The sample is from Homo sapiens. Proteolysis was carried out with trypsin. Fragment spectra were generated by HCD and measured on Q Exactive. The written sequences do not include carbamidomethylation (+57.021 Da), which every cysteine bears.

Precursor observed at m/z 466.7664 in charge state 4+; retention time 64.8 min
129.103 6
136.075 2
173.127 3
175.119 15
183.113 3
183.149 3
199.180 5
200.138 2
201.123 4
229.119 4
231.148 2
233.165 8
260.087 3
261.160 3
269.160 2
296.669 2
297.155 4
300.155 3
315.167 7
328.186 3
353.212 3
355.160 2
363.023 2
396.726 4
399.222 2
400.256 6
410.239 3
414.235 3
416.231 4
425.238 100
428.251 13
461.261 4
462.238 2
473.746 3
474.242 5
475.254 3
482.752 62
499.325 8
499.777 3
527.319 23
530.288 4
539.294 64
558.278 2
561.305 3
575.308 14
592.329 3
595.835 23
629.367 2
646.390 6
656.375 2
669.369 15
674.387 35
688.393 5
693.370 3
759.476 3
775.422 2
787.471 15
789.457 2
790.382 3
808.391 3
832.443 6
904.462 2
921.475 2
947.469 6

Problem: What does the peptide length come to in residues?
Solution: It contains 16 residues.

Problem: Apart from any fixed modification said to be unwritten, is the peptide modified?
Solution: No modification to report.

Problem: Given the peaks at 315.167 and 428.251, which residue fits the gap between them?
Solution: Gap 113.084: leucine or isoleucine (L/I), residue mass 113.084.

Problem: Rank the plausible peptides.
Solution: KADIVFLLDGSINFRR, probability 0.99

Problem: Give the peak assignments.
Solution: 175.119: y(1) +R, 592.329: y(4) +NFR, 296.669: y(4)^2+, 353.212: y(5)^2+ +I, 396.726: y(6)^2+ +S, 425.238: y(7)^2+ +G, 482.752: y(8)^2+ +D, 539.294: y(9)^2+ +L, 595.835: y(10)^2+ +L, 669.369: y(11)^2+ +F, 200.138: b(2) +KA, 315.167: b(3) +D, 428.251: b(4) +I, 527.319: b(5) +V, 674.387: b(6) +F, 787.471: b(7) +L, 461.261: y(3)-NH3, 575.308: y(4)-NH3, 688.393: y(5)-NH3, 775.422: y(6)-NH3, 832.443: y(7)-NH3, 416.231: y(7)-H2O^2+, 947.469: y(8)-NH3, 473.746: y(8)-H2O^2+, 474.242: y(8)-NH3^2+, 530.288: y(9)-H2O^2+, 183.113: b(2)-NH3, 297.155: b(3)-H2O, 410.239: b(4)-H2O, 656.375: b(6)-H2O, 499.777: b(9)-NH3^2+, 400.256: a(4), 499.325: a(5), 646.390: a(6), 759.476: a(7), 173.127: int SI-CO, 201.123: int SI, 229.119: int DI, 233.165: int FL-CO, 260.087: int DGS, 261.160: int FL, 300.155: int ADI, 328.186: int DIV, 399.222: int ADIV, 462.238: int SINF, 475.254: int DIVF

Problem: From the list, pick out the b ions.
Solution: b2, b3, b4, b5, b6 and b7.

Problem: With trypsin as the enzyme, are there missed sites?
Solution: Missed sites: 2, after K1 and R15.